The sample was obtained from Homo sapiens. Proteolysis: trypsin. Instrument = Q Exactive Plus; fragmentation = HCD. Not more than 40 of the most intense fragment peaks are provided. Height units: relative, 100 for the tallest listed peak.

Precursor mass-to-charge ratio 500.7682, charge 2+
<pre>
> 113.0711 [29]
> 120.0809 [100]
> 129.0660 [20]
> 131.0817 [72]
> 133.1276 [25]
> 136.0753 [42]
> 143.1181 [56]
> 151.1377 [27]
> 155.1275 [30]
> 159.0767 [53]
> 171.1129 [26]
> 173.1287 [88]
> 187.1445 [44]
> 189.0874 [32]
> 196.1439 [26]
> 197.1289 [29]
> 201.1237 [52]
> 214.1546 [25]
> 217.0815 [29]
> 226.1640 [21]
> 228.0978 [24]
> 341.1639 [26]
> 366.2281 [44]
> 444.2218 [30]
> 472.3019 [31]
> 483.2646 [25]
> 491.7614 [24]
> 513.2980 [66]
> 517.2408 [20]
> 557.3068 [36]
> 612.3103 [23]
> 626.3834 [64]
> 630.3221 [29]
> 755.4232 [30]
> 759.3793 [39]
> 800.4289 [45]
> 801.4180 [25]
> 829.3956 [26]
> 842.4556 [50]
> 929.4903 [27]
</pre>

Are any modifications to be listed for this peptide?
Yes. On the peptide: a SILAC label on K9.

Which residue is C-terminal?
It is lysine (K).

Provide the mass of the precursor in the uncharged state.
999.522 Da, calculated as (m/z − 1.00728) × 2.

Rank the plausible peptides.
ASSELFSQK[Label:2H(4)] (prob. 99%)

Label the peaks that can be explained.
120.08 (imm(F)) | 131.08 (a2) | 133.13 (y1-18) | 151.14 (y1) | 159.08 (b2) | 228.10 (b3-18) | 366.23 (y3) | 491.76 (prec-18^2+) | 513.30 (y4) | 626.38 (y5) | 755.42 (y6) | 842.46 (y7) | 929.49 (y8)

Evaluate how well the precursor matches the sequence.
Theoretical m/z 500.7660; mass error +4.4 ppm.